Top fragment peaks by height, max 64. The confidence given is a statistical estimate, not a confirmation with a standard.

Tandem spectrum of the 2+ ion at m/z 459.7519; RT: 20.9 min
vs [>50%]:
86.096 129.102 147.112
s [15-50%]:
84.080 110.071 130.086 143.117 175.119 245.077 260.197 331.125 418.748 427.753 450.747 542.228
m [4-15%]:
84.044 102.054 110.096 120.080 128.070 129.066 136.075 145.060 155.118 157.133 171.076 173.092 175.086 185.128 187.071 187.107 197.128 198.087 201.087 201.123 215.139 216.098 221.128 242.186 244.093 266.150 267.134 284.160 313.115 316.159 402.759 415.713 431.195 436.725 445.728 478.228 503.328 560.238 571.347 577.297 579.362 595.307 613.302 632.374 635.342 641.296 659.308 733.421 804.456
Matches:
1. (+26)-EKM(ox)EVLK (prob. 85%)
Modified residues: an acetaldehyde adduct on the N-terminus and oxidation on M3 | Theoretical neutral mass: 917.4892 Da | Precursor mass error: +0.0 ppm | Bond coverage: 5 of 6 | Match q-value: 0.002 | Measured neutral mass: 917.489 Da
Fragment assignments: immonium E-H2O (84.044) | immonium K-NH3 (84.080) | immonium L/I (86.096) | immonium E (102.054) | a1 (128.070) | y1-H2O (129.102) | y1-NH3 (130.086) | y1 (147.112) | y2-H2O (242.186) | y2 (260.197) | b2-H2O (266.150) | b2-NH3 (267.134) | b2 (284.160) | parent-CH4SO++ (427.753) | b3 (431.195) | parent-H2O++ (450.747) | b4-H2O (542.228) | b4 (560.238) | y5-CH4SO (571.347) | b5-CH4SO (595.307) | y5 (635.342) | b5-H2O (641.296) | b5 (659.308)

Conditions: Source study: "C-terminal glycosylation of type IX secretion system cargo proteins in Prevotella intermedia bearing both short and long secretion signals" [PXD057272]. Biological source: Prevotella intermedia ATCC 25611 = DSM 20706. The study characterises C-terminal glycosylation and signal cleavage of type IX secretion system cargo proteins in Prevotella intermedia, which carry short or long C-terminal signal domains. Membrane and outer membrane vesicle fractions were partially deglycosylated, separated by SDS-PAGE into gel segments and analysed by LC-MS/MS; culture fluid proteins below 10 kDa were analysed to locate cleavage sites. Conditions of this sample: strain: ATCC 25611; medium: brain-heart infusion and tryptic soy broth with hemin, vitamin K and cysteine; time: 24 h growth. The protease used was trypsin. The measurements were made on Orbitrap Fusion Lumos.